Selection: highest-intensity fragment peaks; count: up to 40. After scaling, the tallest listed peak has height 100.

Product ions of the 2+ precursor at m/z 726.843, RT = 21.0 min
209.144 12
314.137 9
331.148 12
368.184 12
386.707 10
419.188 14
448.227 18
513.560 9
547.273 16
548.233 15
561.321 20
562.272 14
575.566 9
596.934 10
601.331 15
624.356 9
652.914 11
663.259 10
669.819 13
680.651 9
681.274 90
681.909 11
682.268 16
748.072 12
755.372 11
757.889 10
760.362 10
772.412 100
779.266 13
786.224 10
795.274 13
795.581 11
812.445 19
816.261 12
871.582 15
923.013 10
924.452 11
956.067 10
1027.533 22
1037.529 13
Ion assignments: 681.274 -> y6, 669.819 -> y12^2, 448.227 -> b4, 562.272 -> b5 +N, 772.412 -> b7 +PL, 386.707 -> b7^2, 1027.533 -> b10 +PTG, 663.259 -> y6-H2O, 331.148 -> b3-H2O, 755.372 -> b7-NH3, 548.233 -> int. PTGYE
First choice: NPHVNPLPTGYED
Reliability: 0.90
Explained intensity: 47%; Backbone bonds with an ion: 5 of 12; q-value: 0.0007; Protein: Cytochrome c oxidase subunit 6A1, mitochondrial (Cox6a1, P43024); Position in protein: 98-110; Taxon: Mus musculus; Order not fixed by the main ion series: P2-V4, P6-L7, P8-G10, Y11-D13

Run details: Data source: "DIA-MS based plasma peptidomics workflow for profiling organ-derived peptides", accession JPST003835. Species sampled: Mus musculus. Experimental condition: material: kidney; extract: endogenous peptide extract. Which protease was used? None; the peptides were measured undigested. Instrument used: timsTOF HT.